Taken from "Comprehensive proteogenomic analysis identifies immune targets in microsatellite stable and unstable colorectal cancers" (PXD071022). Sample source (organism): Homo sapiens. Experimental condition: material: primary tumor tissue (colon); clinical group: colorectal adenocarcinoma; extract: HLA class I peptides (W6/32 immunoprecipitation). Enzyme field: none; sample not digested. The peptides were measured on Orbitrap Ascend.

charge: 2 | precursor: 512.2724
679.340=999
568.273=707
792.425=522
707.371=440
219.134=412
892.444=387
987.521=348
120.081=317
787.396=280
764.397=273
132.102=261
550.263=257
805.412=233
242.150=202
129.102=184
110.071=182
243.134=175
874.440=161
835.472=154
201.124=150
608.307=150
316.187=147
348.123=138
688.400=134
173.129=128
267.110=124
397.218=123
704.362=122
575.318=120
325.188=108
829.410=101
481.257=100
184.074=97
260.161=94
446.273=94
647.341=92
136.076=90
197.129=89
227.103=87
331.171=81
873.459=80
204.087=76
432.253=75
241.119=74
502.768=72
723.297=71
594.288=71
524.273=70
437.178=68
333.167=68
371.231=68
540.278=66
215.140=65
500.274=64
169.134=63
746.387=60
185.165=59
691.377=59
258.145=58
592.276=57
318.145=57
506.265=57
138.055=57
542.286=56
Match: KEIEFGTSL [confident, 99%]
Modified residues: none
Calculated monoisotopic mass: 1022.5284 Da
Matched intensity: 27%
Backbone bonds with an ion: 7 of 8
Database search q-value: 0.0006
Protein: Protein 4.1 (EPB41, P11171)
Species: Homo sapiens
Observed mass: 1022.530 Da
Residues whose order the peaks leave open: K1-E2
Interpreted peaks: 120.081 F immonium, 132.102 y1+, 201.124 y2-H2O+, 219.134 y2+, 241.119 b2-NH3+, 258.145 b2+, 371.231 b3+, 500.274 b4+, 506.265 y5-H2O+, 524.273 y5+, 647.341 b5+, 704.362 b6+, 787.396 b7-H2O+, 805.412 b7+, 874.440 b8-H2O+, 892.444 b8+